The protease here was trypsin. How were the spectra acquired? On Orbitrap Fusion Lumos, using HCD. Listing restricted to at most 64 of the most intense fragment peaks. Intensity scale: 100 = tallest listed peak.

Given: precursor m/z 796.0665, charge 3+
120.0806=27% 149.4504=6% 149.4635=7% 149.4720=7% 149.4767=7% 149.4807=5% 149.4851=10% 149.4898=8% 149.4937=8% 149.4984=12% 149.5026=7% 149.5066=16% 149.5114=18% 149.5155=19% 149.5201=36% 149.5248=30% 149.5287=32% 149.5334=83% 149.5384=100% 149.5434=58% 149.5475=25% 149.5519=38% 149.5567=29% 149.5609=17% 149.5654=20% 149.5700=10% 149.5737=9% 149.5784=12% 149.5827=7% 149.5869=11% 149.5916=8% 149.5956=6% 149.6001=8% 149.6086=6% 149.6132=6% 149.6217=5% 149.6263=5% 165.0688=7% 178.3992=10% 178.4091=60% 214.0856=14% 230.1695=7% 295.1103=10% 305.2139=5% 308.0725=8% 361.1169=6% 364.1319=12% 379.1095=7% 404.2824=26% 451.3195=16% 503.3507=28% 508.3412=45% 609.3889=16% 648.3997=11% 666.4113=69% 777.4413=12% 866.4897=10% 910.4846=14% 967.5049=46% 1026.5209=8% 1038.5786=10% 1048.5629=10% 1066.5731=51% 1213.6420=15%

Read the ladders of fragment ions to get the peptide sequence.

Taking the precursor at m/z 796.0665 with its charge of 3+, we get a neutral mass of 2385.178 Da.

From a start of water plus a proton (19.018), the y ions read from the C-terminal end:
y1 451.3195: +432.3017 = K(+304.21)
y2 508.3412: +57.0217 = G
y3 609.3889: +101.0477 = T
y? 866.4897: +257.1008 = tentatively A + W, or C(+57.02) + P, or E + Q, order unknown
y? 1026.5209: +160.0312 = C(+57.02)
Between the last y ion and the whole peptide (MH+): 1359.66 = a gap, not read here

b ions, from the N-terminus, starting at a proton (1.007):
b1 404.2824: +403.2751 = V with the terminal +304.21
b2 503.3507: +99.0683 = V
b3 666.4113: +163.0606 = Y
b5 910.4846: +244.0733 = tentatively D + E, or M(+15.99) + P, order unknown
b6 967.5049: +57.0203 = G
b7 1066.5731: +99.0682 = V
b8 1213.6420: +147.0689 = F

Between the cleavages of b 1213.6420 and y 1026.5209, by the precursor mass: 147.03 = M(+15.99)

Reading, N- to C-terminus: (+304.21)-VVY(244.0733 Da)GVFM(+15.99)C(+57.02)(257.1008 Da)TGK(+304.21) (unresolved stretches are given as masses).

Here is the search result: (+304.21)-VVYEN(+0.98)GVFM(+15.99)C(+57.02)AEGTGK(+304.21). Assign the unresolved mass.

The gap of 244.0733 is EN(+0.98), calculated 244.070.
The gap of 257.1008 is AEG, calculated 257.101.
The whole peptide comes to 2385.184 Da, against 2385.178 measured.

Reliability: 95%
Marked peaks: 120.0806 = F immonium; 305.2139 = tag ion; 361.1169 = C(+57.02)AE internal; 379.1095 = M(+15.99)C(+57.02)A internal; 404.2824 = b1; 451.3195 = y1; 503.3507 = b2; 508.3412 = y2; 609.3889 = y3; 648.3997 = b3-18; 666.4113 = b3; 777.4413 = b4-18; 866.4897 = y6; 910.4846 = b5; 967.5049 = b6; 1026.5209 = y7; 1038.5786 = a7; 1048.5629 = b7-18; 1066.5731 = b7; 1213.6420 = b8